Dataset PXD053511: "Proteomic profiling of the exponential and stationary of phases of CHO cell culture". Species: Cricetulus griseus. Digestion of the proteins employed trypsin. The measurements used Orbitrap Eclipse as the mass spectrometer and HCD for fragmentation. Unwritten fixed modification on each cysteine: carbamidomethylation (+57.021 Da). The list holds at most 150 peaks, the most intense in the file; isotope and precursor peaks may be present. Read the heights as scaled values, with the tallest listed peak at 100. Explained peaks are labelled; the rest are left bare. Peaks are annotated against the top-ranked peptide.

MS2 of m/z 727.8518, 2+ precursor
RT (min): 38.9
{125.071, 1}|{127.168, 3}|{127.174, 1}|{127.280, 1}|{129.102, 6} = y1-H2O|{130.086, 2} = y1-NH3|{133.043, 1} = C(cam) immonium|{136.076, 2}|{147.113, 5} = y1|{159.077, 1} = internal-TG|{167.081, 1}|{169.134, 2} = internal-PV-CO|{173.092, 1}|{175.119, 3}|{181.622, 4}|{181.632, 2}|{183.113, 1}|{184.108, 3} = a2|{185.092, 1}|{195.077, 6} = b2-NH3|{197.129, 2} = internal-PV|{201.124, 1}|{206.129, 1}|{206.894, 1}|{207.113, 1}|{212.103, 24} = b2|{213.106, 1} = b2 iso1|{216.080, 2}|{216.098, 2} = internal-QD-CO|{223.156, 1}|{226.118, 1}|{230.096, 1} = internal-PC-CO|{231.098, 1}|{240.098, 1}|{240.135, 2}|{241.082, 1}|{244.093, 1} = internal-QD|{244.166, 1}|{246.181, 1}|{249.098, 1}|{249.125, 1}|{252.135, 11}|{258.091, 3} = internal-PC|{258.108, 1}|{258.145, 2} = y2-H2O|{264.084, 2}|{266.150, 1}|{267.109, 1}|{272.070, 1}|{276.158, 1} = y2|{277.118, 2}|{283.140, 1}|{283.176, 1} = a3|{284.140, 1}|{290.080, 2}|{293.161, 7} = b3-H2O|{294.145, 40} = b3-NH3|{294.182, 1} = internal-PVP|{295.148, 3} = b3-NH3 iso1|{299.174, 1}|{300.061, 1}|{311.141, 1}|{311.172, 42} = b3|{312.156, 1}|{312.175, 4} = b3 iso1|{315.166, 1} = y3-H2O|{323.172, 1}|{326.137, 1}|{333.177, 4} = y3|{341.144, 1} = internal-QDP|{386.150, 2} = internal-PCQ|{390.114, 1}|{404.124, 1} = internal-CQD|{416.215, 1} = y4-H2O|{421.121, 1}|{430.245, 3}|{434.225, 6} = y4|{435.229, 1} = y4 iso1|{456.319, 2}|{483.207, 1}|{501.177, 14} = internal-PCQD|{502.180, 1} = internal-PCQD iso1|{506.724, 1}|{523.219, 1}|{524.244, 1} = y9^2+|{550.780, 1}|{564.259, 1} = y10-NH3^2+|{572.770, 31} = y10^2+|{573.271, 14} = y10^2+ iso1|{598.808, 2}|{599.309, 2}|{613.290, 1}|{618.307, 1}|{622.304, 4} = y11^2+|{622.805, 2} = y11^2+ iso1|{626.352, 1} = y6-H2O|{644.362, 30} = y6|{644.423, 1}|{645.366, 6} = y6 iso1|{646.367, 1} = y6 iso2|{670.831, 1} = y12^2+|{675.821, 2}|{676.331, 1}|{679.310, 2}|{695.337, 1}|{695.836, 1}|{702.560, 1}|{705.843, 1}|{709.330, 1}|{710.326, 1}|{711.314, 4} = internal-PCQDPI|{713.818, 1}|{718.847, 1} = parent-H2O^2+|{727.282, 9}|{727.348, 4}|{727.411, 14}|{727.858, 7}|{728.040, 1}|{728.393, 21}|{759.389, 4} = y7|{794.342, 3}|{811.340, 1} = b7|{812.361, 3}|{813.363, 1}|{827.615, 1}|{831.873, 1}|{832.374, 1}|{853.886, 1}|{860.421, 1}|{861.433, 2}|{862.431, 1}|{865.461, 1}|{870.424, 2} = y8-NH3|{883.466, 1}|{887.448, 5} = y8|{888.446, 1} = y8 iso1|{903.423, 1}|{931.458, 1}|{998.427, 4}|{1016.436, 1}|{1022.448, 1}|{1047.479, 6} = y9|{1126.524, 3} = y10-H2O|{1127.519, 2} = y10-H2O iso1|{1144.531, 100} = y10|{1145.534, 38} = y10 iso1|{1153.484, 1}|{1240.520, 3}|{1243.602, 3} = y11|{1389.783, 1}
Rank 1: NPVPCQDPITGEK
Confidence: 0.99
Mods: only the fixed ones | Formula: C61H99N17O22S | Theoretical neutral mass: 1453.6871 Da | Share of listed intensity explained: 72% | Bonds covered: 11 of 12 | Source protein: Aldehyde dehydrogenase family 16 member A1 (Aldh16a1, G3I000) | Protein positions: 55-67